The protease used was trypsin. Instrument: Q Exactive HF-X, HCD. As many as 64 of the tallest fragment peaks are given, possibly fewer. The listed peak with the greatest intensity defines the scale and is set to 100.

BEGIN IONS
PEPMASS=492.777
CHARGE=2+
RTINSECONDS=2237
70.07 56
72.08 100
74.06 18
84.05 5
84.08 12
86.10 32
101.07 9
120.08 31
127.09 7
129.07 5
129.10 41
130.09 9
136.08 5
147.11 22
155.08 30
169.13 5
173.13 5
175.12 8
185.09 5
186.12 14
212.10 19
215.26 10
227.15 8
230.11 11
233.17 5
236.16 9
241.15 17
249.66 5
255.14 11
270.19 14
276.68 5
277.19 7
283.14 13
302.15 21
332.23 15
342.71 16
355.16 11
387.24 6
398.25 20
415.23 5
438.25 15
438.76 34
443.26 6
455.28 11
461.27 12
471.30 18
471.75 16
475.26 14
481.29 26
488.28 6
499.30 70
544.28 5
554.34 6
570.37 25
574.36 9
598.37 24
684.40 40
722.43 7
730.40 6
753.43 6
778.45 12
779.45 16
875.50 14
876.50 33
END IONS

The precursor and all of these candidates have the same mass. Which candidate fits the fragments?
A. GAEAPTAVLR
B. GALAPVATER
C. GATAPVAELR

The answer is C.

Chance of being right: 98%
Marked peaks:
| m/z | ion |
|---|---|
| 70.07 | imm P |
| 72.08 | imm V |
| 74.06 | imm T |
| 84.05 | imm E-18 |
| 86.10 | imm L/I |
| 101.07 | a2 |
| 129.07 | b2 |
| 175.12 | y1 |
| 212.10 | b3-18 |
| 230.11 | b3 |
| 283.14 | b4-18 |
| 342.71 | y6^2 |
| 488.28 | y4 |
| 684.40 | y6 |
Probably mixed in: RLQTVPGFIEGKK (3+, m/z 491.62): y1 147.11, b2 270.19, y3 332.23, b3 398.25, y4 461.27, b4 499.30, y5 574.36, b5 598.37, y7 778.45, y8 875.50